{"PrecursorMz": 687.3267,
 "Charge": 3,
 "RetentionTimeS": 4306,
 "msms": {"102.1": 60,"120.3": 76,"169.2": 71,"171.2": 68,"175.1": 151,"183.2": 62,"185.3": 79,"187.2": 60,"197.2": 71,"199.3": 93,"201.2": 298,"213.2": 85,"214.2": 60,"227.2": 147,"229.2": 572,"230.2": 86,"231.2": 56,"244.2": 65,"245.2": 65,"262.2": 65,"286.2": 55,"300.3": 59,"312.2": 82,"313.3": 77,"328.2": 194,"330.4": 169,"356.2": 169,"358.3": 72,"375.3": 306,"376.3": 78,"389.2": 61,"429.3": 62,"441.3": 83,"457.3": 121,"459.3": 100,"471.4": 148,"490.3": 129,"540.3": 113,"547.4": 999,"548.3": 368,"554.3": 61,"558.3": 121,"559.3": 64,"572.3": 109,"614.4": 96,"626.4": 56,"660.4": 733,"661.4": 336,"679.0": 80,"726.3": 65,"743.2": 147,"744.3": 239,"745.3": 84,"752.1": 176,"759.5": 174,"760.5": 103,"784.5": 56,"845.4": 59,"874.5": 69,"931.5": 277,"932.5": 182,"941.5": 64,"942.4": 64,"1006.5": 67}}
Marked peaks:
175.1: y1 +R
262.2: y2 +S
375.3: y3 +L
490.3: y4 +D
547.4: y5 +G
660.4: y6 +I
759.5: y7 +V
874.5: y8 +D
931.5: y9 +G
752.1: y14(2+)
229.2: b2 +VE
328.2: b3 +V
457.3: b4 +E
558.3: b5 +T
784.5: b7 +PE
244.2: y2-H2O
358.3: y3-NH3
540.3: b5-H2O
201.2: a2
300.3: a3
376.3: y3 M+1
548.3: y5 M+1
661.4: y6 M+1
760.5: y7 M+1
932.5: y9 M+1
First choice: VEVETPEEN(+0.98)TGDVIGDLSR
Confidence in the match: strong, 90%
PTMs: deamidation on N9
Elemental formula: C85H138N22O37
Theoretical neutral mass: 2058.9593 Da
Mass error: -0.5 ppm
Share of listed intensity explained: 63%
Precursor neutral mass: 2058.958 Da
Stretches of unproven order: V1-E2, P6-E7, E8-T10

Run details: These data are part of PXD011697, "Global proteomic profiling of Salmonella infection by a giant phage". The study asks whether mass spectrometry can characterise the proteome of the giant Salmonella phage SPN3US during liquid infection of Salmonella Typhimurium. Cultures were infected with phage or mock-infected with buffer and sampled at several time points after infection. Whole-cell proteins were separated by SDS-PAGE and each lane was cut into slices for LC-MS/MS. Sample conditions: organism: Salmonella enterica serovar Typhimurium; material: cells; medium: M9CA medium with glucose. Protein digestion was performed with trypsin. Spectra from Orbitrap Fusion Lumos. Fragment m/z values are accurate only to about 0.5.